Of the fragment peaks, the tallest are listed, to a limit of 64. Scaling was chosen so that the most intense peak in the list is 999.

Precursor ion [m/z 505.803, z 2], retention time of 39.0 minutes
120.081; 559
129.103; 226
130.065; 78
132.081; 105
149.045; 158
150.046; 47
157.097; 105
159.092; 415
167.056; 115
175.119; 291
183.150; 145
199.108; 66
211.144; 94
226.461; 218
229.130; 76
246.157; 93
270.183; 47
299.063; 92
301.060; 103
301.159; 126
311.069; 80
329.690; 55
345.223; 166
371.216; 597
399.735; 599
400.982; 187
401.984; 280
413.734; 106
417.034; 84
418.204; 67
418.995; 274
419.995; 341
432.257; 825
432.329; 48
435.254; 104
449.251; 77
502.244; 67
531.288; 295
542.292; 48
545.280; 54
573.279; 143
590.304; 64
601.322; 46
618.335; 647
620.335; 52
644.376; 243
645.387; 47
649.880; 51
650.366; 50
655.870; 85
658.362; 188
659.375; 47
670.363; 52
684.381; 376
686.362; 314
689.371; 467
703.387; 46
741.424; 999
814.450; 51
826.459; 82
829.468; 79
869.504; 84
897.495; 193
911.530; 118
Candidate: VGLPLLNER
Reliability: firm
Lower-ranked matches: none close
Mods: none | Theoretical neutral mass: 1009.5920 Da | Intensity explained: 25% | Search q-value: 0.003 | Precursor neutral mass: 1009.591 Da
Ion assignments:
129.103	a2
157.097	b2
175.119	y1
270.183	b3
371.216	y6^2+
418.204	y3
531.288	y4
644.376	y5
741.424	y6
911.530	y8

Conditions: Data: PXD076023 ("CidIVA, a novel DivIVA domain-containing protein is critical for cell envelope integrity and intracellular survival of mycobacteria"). Conditions of this sample: organism: Mycobacterium smegmatis; material: cell lysate immunoprecipitate; treatment: anti-FLAG pull-down; time: 12 h growth. enzyme=trypsin. The fragmentation method was HCD, and the measurements were made on orbitrap.